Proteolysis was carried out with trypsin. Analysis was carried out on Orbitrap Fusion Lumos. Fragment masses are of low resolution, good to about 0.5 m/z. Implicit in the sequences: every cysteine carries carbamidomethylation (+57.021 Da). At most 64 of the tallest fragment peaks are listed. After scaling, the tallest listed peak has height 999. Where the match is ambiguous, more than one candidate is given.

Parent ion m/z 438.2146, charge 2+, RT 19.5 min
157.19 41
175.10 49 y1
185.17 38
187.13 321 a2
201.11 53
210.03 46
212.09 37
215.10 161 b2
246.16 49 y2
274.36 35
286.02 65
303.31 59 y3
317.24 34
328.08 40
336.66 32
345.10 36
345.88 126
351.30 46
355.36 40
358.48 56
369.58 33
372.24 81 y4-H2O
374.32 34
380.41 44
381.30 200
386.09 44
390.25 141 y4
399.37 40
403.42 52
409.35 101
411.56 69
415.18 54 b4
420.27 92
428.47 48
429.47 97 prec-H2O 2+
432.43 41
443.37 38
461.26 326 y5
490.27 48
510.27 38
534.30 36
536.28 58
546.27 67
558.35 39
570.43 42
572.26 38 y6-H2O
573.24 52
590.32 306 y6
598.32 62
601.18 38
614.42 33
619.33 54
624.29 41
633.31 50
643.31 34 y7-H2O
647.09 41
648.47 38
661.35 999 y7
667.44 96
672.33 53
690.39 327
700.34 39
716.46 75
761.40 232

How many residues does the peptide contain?
Residue count: 9.

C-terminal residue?
Arginine (R)

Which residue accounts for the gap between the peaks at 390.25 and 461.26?
Gap: 71.01 | Match: alanine (A) | Residue mass: 71.04

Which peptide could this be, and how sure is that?
DVAEASGAR
Confidence: confident, 99%

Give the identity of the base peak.
It is y7 at m/z 661.35: the last 7 residues (AEASGAR), charge 1+.